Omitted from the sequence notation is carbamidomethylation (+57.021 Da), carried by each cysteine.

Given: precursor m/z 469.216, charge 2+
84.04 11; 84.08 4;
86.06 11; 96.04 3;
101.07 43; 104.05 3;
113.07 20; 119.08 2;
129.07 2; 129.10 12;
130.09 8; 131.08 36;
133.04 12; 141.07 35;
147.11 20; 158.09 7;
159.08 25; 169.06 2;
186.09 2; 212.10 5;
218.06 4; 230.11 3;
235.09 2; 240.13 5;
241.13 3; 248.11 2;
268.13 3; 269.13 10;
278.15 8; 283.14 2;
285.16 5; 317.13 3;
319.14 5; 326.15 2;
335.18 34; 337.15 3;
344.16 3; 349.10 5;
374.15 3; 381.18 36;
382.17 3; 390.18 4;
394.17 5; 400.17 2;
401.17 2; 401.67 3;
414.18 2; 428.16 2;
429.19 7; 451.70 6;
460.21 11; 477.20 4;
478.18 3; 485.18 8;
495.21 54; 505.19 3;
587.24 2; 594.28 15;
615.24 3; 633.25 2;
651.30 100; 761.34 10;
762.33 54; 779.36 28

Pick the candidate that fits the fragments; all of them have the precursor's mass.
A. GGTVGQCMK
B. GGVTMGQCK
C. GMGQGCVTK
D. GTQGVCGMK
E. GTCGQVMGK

Answer: D
b and y ions that find a matching peak: 2 for A, 1 for B, 2 for C, 12 for D and 5 for E.

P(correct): 0.99
Annotated peaks:
147.11: y1
278.15: y2
335.18: y3
495.21: y4
248.11: y4²⁺
594.28: y5
651.30: y6
326.15: y6²⁺
779.36: y7
390.18: y7²⁺
159.08: b2
344.16: b4
129.10: y1-H2O
130.09: y1-NH3
477.20: y4-H2O
478.18: y4-NH3
762.33: y7-NH3
141.07: b2-H2O
269.13: b3-H2O
131.08: a2
460.21: precursor-H2O²⁺
158.09: internal QG-CO
186.09: internal QG
212.10: internal TQ-H2O
218.06: internal CG
230.11: internal TQ
285.16: internal QGV
317.13: internal GVC
349.10: internal CGM
374.15: internal GVCG
84.04: Imm-Q-NH3
84.08: Imm-K-NH3
101.07: Imm-Q
104.05: Imm-M
133.04: Imm-C(cam)